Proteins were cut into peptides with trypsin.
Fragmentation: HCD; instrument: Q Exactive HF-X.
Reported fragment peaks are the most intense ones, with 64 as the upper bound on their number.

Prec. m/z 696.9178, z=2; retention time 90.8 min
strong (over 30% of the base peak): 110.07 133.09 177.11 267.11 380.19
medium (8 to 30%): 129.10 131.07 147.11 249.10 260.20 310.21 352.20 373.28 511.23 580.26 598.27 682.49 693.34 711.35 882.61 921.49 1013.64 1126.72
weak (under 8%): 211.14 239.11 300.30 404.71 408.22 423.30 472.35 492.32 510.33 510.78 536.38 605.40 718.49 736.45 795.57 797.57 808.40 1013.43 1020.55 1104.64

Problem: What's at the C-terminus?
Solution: The residue is lysine (K).

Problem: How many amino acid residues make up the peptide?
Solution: Its length is 12 residues.

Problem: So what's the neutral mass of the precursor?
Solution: Computed: 1391.821 Da. Method: (m/z − 1.00728) × 2.

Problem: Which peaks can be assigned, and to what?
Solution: immonium H (110.07); y1-H2O (129.10); y1 (147.11); int(LP) (211.14); a2 (239.11); b2-H2O (249.10); y2 (260.20); b2 (267.11); int(PIV) (310.21); a3 (352.20); y3 (373.28); b3 (380.19); b7²⁺ (404.71); int(LPIV) (423.30); y4 (472.35); b9²⁺ (510.78); b4 (511.23); int(PIVLL) (536.38); b5-H2O (580.26); b5 (598.27); y6 (682.49); b6-H2O (693.34); b6 (711.35); y7 (795.57); b7 (808.40); y8 (882.61); b8 (921.49); y9 (1013.64); b9 (1020.55); y10 (1126.72)

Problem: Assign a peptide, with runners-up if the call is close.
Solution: (ac)-SHLMSLPIVLLK (confident, 99%)

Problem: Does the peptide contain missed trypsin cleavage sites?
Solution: None were missed.

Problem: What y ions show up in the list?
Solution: y1, y2, y3, y4, y6, y7, y8, y9 and y10.

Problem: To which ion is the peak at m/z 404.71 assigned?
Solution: m/z 404.71 corresponds to b7²⁺, i.e. the first 7 residues (SHLMSLP), charge 2+.

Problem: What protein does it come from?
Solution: T-complex protein 1 subunit eta (MAL3P3.6, O77323), residues 2 to 13.